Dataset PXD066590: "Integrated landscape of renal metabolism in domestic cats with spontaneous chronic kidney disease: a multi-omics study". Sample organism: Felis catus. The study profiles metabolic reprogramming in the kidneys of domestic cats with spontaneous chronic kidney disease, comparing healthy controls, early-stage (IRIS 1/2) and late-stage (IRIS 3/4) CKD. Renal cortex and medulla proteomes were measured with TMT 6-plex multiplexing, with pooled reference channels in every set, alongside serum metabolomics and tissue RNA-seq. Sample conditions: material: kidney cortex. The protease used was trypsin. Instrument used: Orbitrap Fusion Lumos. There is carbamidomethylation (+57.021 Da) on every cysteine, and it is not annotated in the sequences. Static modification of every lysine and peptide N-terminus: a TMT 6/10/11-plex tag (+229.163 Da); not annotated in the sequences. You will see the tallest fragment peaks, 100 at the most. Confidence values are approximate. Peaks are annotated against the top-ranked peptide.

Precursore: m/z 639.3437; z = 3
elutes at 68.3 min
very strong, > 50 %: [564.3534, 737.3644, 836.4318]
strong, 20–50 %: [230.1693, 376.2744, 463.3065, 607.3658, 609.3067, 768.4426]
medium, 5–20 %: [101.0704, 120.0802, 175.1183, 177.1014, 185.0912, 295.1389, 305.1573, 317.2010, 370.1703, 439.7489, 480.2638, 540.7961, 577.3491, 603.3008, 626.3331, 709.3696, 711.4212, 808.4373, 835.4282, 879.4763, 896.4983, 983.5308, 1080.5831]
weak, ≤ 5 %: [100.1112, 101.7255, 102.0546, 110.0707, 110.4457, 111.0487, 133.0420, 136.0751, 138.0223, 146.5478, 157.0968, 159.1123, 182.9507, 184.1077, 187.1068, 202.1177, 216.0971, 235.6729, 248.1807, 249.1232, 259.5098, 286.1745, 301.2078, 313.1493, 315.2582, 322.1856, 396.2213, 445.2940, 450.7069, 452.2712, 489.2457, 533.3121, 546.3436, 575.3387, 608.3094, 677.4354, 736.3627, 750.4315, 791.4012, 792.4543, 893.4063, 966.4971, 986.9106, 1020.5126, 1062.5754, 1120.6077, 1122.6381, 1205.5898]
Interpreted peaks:
- 376.2744: y1+ +K
- 463.3065: y2+ +S
- 564.3534: y3+ +T
- 711.4212: y4+ +F
- 768.4426: y5+ +G
- 896.4983: y6+ +Q
- 983.5308: y7+ +S
- 1080.5831: y8+ +P
- 540.7961: y8++
- 317.2010: b1+ +S
- 480.2638: b2+ +Y
- 609.3067: b3+ +E
- 737.3644: b4+ +Q
- 836.4318: b5+ +V
- 1020.5126: b7+ +PS
- 1205.5898: b9+ +QG
- 445.2940: y2-H2O+
- 546.3436: y3-H2O+
- 750.4315: y5-H2O+
- 879.4763: y6-NH3+
- 439.7489: y6-H2O++
- 966.4971: y7-NH3+
- 1062.5754: y8-H2O+
- 791.4012: y12-H2O++
- 452.2712: a2+
- 709.3696: a4+
- 808.4373: a5+
- 157.0968: internal PS-CO
- 185.0912: internal PS
- 216.0971: internal SQ
- 249.1232: internal FT
- 295.1389: internal PSQ-H2O
- 313.1493: internal PSQ
- 370.1703: internal PSQG
- 101.0704: Q immonium
- 102.0546: E immonium
- 120.0802: F immonium
- 136.0751: Y immonium
- 230.1693: whole tag
Interpretation: SYEQVPSQGFTSK - almost certain
Molecular formula: C80[13C]8H136N18[15N]2O27
Intensity explained: 78%
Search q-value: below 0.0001
From protein: Tight junction protein 1 (TJP1, A0ABI7WLL3)
Protein positions: 1424-1436
Measured neutral mass: 1915.009 Da
Order not fixed by the main ion series: none